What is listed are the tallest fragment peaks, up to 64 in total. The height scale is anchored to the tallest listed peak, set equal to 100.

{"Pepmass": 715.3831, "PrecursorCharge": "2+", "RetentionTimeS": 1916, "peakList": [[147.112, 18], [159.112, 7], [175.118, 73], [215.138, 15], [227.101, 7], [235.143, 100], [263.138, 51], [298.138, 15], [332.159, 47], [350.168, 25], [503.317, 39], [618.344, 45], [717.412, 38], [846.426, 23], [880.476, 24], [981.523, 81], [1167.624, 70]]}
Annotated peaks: 147.112 [y1] | 235.143 [a2] | 263.138 [b2] | 332.159 [b3-H2O] | 350.168 [b3] | 503.317 [y4] | 618.344 [y5] | 717.412 [y6] | 880.476 [y7] | 981.523 [y8] | 1167.624 [y10]
Likeliest peptide: VYSVTYVDDKLK
Conf.: 0.99
PTMs: none
Theoretical neutral mass: 1428.7500 Da
Intensity explained: 79%
Bond coverage: 8 of 11

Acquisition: Proteins were subjected to digestion with trypsin. Recorded on Q Exactive HF.